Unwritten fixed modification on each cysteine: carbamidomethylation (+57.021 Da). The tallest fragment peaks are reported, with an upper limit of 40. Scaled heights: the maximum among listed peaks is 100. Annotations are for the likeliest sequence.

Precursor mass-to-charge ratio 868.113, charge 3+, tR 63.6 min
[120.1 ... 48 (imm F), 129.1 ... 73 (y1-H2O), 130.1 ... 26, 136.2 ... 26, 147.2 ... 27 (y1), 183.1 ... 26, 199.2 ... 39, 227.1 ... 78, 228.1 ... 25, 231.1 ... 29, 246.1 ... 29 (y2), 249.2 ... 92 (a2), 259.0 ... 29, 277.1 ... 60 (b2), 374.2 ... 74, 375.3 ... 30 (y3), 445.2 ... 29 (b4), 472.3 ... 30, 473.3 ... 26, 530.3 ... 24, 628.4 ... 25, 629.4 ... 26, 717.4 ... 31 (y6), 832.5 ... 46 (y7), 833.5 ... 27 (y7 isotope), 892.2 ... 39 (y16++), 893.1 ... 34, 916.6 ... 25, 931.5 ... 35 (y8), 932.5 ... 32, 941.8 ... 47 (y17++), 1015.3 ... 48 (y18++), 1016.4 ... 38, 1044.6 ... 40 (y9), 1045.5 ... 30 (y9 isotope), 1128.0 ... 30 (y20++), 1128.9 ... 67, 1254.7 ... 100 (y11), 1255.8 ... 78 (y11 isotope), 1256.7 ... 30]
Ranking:
* EFAPEFVGVDEKPIIVDVNEEVK | 0.99
Modified residues: none | Matched intensity: 57% | Bonds covered: 14 of 22 | Protein's organism: Exaiptasia diaphana

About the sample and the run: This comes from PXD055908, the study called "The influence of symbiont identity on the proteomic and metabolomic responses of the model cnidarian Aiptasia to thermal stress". Organism: Exaiptasia diaphana. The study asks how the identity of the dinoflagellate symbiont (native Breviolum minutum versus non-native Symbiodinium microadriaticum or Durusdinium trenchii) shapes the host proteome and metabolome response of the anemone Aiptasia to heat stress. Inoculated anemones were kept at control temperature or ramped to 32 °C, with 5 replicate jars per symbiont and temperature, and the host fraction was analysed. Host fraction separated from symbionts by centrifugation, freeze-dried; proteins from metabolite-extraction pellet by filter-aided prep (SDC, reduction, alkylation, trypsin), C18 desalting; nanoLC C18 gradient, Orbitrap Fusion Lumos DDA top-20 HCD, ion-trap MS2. Proteolysis: trypsin. Fragmentation was carried out by HCD, with Orbitrap Fusion Lumos as the instrument. Fragment masses are of low resolution, good to about 0.5 m/z.